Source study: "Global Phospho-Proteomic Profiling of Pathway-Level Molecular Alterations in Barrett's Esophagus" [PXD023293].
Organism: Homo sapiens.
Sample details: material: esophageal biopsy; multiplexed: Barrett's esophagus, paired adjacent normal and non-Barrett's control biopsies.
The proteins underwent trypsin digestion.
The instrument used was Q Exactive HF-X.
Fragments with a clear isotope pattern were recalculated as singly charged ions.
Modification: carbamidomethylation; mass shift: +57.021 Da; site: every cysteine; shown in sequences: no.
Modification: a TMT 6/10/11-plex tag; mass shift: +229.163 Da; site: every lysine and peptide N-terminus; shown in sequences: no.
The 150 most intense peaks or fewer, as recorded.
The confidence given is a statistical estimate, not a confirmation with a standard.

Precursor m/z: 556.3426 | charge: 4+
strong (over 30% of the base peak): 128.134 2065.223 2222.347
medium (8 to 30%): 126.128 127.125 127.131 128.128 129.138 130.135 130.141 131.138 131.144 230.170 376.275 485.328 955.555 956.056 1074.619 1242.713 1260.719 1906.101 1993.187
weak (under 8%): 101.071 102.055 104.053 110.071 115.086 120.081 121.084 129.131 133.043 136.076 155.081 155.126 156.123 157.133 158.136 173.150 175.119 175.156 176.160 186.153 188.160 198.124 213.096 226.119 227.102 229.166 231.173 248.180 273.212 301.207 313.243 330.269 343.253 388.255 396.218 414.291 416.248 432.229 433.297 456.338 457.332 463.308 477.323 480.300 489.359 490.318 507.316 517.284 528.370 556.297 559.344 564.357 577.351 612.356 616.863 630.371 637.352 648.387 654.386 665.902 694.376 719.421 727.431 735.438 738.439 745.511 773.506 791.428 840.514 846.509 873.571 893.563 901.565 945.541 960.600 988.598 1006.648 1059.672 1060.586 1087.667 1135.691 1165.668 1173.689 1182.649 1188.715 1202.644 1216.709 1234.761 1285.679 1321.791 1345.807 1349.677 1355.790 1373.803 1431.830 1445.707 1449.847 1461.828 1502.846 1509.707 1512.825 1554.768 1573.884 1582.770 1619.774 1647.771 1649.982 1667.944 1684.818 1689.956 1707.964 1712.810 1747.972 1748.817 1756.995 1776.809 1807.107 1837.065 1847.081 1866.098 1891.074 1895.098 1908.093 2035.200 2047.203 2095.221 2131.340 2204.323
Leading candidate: WKQSVELCKK
Probability: 0.90
Modified residues: only the fixed ones
Elemental formula: C90[13C]16H176N20[15N]4O24S
Calculated monoisotopic mass: 2221.3428 Da
Bond coverage: 8 of 9
Organism: Homo sapiens
Order not fixed by the main ion series: C8-K9
Labelled peaks: 101.07 = Imm-Q, 102.06 = Imm-E, 126.13 = tag reporter, 127.13 = tag reporter, 127.13 = tag reporter, 128.13 = tag reporter, 128.13 = tag reporter, 129.13 = tag reporter, 129.14 = tag reporter, 130.14 = tag reporter, 130.14 = tag reporter, 131.14 = tag reporter, 131.14 = tag reporter, 133.04 = Imm-C(cam), 230.17 = whole tag, 231.17 = whole tag 13C, 376.28 = y1, 388.26 = a1, 416.25 = b1, 559.34 = y5-H2O 2+, 745.51 = a2, 773.51 = b2, 873.57 = a3, 893.56 = y3, 901.57 = b3, 960.60 = a4, 988.60 = b4, 1006.65 = y4, 1059.67 = a5, 1087.67 = b5, 1135.69 = y5, 1188.72 = a6, 1216.71 = b6, 1234.76 = y6, 1321.79 = y7, 1431.83 = y8-H2O, 1449.85 = y8, 1807.11 = y9, 1847.08 = b9, 2222.35 = parent